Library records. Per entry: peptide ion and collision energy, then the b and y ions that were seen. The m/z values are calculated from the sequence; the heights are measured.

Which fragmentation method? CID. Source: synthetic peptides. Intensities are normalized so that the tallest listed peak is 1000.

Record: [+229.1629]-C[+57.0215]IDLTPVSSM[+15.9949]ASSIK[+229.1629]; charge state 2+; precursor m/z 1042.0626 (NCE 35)
376.28  200 <y(1)>
390.20  100 <b(1)>
503.28  100 <b(2)>
618.31  1000 <b(3)>
731.40  400 <b(4)>
832.44  1000 <b(5)>
1251.68  800 <y(10)>
1352.73  200 <y(11)>
1465.81  300 <y(12)>

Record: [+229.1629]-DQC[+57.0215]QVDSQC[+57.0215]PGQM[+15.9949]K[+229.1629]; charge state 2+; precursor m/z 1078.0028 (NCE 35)
345.20  70 <b(1)>
376.28  80 <y(1)>
473.26  20 <b(2)>
523.31  20 <y(2)>
633.29  70 <b(3)>
651.37  20 <y(3)>
697.83  20 <y(10)++>
708.39  10 <y(4)>
761.34  70 <b(4)>
805.44  250 <y(5)>
860.41  240 <b(5)>
965.47  310 <y(6)>
975.44  1000 <b(6)>
1062.47  40 <b(7)>
1180.57  490 <y(8)>
1190.53  110 <b(8)>
1295.59  100 <y(9)>
1350.56  250 <b(9)>
1504.64  10 <b(11)>
1522.72  30 <y(11)>
1632.69  70 <b(12)>
1682.75  20 <y(12)>
1779.73  20 <b(13)>
1810.81  30 <y(13)>

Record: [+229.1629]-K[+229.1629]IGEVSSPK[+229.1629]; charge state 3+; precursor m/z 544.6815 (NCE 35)
188.64  30 <y(1)++>
237.17  60 <y(2)++>
280.68  90 <y(3)++>
294.22  100 <b(1)++>
350.76  100 <b(2)++>
373.73  30 <y(5)++>
376.28  700 <y(1)>
379.27  140 <b(3)++>
438.26  40 <y(6)++>
443.79  1000 <b(4)++>
466.77  500 <y(7)++>
473.33  810 <y(2)>
493.33  360 <b(5)++>
523.31  640 <y(8)++>
536.84  760 <b(6)++>
560.36  500 <y(3)>
580.36  520 <b(7)++>
587.43  110 <b(1)>
628.88  220 <b(8)++>
647.39  490 <y(4)>
700.51  80 <b(2)>
746.46  250 <y(5)>
757.53  20 <b(3)>
875.50  50 <y(6)>
886.58  80 <b(4)>
932.53  150 <y(7)>
985.64  50 <b(5)>
1045.61  50 <y(8)>
1072.68  30 <b(6)>
1159.71  70 <b(7)>

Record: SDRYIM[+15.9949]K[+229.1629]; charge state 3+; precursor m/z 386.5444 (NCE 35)
203.07  91 <b(2)>
261.62  45 <b(4)++>
262.16  818 <y(2)++>
318.16  515 <b(5)++>
359.17  576 <b(3)>
376.28  864 <y(1)>
391.68  45 <b(6)++>
400.23  76 <y(4)++>
478.28  803 <y(5)++>
522.23  227 <b(4)>
523.31  1000 <y(2)>
535.80  288 <y(6)++>
635.31  409 <b(5)>
636.40  227 <y(3)>